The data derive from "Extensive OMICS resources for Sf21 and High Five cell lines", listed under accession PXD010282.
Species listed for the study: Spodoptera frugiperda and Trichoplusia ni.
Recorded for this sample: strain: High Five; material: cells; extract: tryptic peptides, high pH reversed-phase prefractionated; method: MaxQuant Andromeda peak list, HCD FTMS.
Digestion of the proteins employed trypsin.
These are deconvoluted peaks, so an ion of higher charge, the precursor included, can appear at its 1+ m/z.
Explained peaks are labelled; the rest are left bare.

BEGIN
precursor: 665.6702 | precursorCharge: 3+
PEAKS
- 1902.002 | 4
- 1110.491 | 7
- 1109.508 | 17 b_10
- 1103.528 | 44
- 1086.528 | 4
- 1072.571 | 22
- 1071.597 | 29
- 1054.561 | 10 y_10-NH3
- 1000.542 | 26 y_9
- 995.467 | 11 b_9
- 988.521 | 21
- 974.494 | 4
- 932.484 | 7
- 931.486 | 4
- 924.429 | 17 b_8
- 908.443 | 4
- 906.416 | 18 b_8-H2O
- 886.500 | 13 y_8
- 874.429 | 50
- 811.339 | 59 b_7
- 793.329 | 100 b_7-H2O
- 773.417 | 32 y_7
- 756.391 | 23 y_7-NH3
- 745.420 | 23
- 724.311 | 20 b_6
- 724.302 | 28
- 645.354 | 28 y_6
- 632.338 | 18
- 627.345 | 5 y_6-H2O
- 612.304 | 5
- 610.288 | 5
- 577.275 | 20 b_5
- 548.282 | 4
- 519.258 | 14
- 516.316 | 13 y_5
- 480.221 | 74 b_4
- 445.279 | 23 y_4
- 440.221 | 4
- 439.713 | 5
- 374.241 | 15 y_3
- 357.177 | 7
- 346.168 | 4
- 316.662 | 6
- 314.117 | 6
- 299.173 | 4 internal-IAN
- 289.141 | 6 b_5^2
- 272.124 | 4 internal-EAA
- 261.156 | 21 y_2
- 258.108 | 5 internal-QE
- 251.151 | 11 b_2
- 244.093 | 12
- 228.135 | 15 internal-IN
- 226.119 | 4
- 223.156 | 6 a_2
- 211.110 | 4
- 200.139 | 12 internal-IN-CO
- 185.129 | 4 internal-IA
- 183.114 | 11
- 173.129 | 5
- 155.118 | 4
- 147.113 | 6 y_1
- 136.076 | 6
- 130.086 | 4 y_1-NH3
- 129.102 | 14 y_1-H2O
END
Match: HINDPM[+15.9949]SIANLQEAALNK - 99%
Mods: oxidation on M6; Elemental formula: C84H139N25O29S; Theoretical neutral mass: 1993.9891 Da; Mass error: -0.2 ppm; Bond coverage: 15 of 17; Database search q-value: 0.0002; Neutral mass: 1993.989 Da